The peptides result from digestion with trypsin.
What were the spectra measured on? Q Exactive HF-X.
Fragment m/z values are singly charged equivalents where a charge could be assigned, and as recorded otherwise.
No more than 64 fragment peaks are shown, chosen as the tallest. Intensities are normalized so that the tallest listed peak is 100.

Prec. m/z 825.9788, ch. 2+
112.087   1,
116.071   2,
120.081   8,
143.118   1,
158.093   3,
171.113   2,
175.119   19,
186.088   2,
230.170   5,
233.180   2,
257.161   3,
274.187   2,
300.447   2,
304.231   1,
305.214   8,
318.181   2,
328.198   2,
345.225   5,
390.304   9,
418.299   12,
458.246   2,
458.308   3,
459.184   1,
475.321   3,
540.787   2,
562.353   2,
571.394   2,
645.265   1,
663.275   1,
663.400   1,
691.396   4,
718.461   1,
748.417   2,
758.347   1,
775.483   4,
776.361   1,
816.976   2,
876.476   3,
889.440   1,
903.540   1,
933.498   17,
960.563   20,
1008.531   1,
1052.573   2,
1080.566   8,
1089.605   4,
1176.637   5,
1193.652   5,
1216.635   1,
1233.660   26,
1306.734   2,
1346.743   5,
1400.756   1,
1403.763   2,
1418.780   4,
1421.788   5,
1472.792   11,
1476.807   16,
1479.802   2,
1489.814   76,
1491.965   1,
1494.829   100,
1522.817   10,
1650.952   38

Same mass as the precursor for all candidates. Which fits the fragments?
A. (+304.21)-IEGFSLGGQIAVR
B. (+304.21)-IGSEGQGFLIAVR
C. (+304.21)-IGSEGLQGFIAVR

Option B, (+304.21)-IGSEGQGFLIAVR.

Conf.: 0.99
Labelled peaks:
112.09	imm. R-NH3
120.08	imm. F
158.09	y1-NH3
175.12	y1
257.16	y2-NH3
274.19	y2
305.21	tag ion
318.18	internal GFL
328.20	y3-NH3
345.23	y3
390.30	a1
418.30	b1
458.31	y4
475.32	b2
562.35	b3
571.39	y5
663.40	a4
691.40	b4
718.46	y6
748.42	b5
775.48	y7
816.98	precursor-H2O 2+
876.48	b6
903.54	y8
933.50	b7
960.56	y9
1052.57	a8
1080.57	b8
1089.61	y10
1176.64	y11
1193.65	b9
1216.64	y12-NH3
1233.66	y12
1306.73	b10
1650.95	precursor